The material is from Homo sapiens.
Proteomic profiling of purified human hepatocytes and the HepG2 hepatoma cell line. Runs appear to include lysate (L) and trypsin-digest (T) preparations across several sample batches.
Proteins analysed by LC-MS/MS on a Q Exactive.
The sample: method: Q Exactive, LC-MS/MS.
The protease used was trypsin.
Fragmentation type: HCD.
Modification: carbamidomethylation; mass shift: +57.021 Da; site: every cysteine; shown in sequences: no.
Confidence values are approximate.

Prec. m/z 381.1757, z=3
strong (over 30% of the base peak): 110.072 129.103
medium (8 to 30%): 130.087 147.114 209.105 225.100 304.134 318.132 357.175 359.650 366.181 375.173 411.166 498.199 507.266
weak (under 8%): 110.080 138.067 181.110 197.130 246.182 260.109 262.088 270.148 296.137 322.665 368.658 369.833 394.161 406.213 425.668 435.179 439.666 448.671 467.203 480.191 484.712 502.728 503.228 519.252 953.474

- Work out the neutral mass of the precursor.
  A neutral mass of 1140.505 Da follows from (m/z − 1.00728) × 3.

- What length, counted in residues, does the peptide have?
  Length: 10 residues.

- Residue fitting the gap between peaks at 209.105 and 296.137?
  The observed gap, 87.032, agrees with the residue mass of serine (S), 87.032.

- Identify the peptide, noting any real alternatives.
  {"HASDSHTCVK": "confident"}

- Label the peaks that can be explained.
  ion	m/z
H immonium	110.072
y1-H2O	129.103
y1-NH3	130.087
y1	147.114
a2	181.110
b2	209.105
int. SH	225.100
y2	246.182
int. CV	260.109
int. TC	262.088
b3	296.137
b6²⁺	318.132
y5²⁺	322.665
y6-H2O²⁺	357.175
b7-H2O²⁺	359.650
y6²⁺	366.181
b7²⁺	368.658
parent-H2O³⁺	375.173
y3	406.213
b4	411.166
b8-H2O²⁺	439.666
b8²⁺	448.671
b5-H2O	480.191
b5	498.199
y9²⁺	502.728
y9²⁺ 13C	503.228
y4	507.266